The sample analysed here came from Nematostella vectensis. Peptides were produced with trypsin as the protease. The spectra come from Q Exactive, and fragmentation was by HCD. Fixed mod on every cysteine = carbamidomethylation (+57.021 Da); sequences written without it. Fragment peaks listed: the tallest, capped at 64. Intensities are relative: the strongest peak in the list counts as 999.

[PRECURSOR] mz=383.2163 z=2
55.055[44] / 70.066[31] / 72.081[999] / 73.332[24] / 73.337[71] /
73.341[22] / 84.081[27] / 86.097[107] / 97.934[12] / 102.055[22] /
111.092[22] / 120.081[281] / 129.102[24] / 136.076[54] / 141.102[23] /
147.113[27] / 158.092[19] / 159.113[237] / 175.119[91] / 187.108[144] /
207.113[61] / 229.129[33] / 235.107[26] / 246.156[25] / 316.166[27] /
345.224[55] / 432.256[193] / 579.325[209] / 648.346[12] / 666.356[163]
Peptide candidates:
1. VSFSVAR, probability 99%
Molecular formula: C34H56N10O10
Mass error: -0.1 ppm
Backbone bonds with an ion: 6 of 6
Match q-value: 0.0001
Order taken from the database: none
Peak identities:
  175.119 y1
  246.156 y2
  345.224 y3
  432.256 y4
  579.325 y5
  666.356 y6
  187.108 b2
  158.092 y1-NH3
  229.129 y2-NH3
  648.346 y6-H2O
  316.166 b3-H2O
  159.113 a2
  207.113 internal SF-CO
  235.107 internal SF
  72.081 Imm-V
  120.081 Imm-F